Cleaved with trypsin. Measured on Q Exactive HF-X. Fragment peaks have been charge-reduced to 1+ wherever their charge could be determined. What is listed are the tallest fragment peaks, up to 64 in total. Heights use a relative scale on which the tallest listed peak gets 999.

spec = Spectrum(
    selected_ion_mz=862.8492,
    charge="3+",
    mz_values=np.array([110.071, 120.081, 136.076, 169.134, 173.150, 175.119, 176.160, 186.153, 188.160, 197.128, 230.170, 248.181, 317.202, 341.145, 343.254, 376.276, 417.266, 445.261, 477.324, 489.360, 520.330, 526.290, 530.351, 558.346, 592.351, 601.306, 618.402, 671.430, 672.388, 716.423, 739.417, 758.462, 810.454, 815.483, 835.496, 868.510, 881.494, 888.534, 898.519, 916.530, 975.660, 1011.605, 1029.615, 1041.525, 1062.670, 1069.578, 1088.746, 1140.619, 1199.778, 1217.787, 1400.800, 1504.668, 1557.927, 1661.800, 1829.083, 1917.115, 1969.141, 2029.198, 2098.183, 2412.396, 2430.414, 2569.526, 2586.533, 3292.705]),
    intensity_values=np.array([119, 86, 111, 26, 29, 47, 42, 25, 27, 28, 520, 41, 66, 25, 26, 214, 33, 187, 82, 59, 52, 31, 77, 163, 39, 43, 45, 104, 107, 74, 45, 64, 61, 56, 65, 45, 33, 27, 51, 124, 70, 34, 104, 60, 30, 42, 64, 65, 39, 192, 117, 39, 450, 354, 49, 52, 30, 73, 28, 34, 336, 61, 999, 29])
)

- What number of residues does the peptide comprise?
  17 amino acid residues.

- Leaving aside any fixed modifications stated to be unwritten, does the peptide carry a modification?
  Yes, the peptide bears a TMT 6/10/11-plex tag on the N-terminus, a TMT 6/10/11-plex tag on K14 and a TMT 6/10/11-plex tag on K17.

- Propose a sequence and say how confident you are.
  [TMT6plex]-SQILSGTLPQDELK[TMT6plex]ELK[TMT6plex]
P(correct): 99%

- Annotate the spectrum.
  230.170 = whole tag, 317.202 = b1, 341.145 = int(PQD), 376.276 = y1, 417.266 = a2, 445.261 = b2, 489.360 = y2, 530.351 = a3, 558.346 = b3, 618.402 = y3, 671.430 = b4, 758.462 = b5, 815.483 = b6, 888.534 = a7, 898.519 = b7-H2O, 916.530 = b7, 975.660 = y4, 1011.605 = b8-H2O, 1029.615 = b8, 1088.746 = y5, 1199.778 = y6-H2O, 1217.787 = y6, 1557.927 = y9, 1829.083 = y12, 1969.141 = b14, 2029.198 = y14, 2098.183 = b15, 2586.533 = p

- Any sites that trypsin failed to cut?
  1 in total, after K14.

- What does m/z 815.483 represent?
  The m/z 815.483 peak is b6, meaning the first 6 residues (SQILSG), charge 1+.